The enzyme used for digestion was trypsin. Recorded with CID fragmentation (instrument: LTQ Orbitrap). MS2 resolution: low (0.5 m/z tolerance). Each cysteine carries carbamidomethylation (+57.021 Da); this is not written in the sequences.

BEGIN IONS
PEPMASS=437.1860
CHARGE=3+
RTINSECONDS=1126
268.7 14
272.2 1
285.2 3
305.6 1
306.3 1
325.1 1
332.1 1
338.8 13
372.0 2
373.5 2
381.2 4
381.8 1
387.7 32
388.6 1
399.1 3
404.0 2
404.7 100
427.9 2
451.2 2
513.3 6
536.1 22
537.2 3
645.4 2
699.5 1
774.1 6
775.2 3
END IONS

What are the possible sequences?
RQPS[Phospho]PQPS[Phospho]PR, 0.98

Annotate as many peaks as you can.
- y4, 536.1
- y4²⁺, 268.7
- y6²⁺ +PQ, 381.2
- y8²⁺ +PS[Phospho], 513.3
- b2 +RQ, 285.2
- b6, 774.1
- b6²⁺, 387.7
- y6-H2O²⁺, 372.0
- b4-H3PO4, 451.2
- b6-H3PO4²⁺, 338.8
- precursor-H3PO4³⁺, 404.7
- y4 isotope, 537.2
- b6 isotope, 775.2

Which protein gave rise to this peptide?
Serine/arginine repetitive matrix protein 2 (Srrm2, Q8BTI8), residues 2653 to 2662.

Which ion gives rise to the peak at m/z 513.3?
m/z 513.3 is identified as y8²⁺, representing the last 8 residues (PSPQPSPR), charge 2+.

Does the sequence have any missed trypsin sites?
1; cleavage was missed after R1.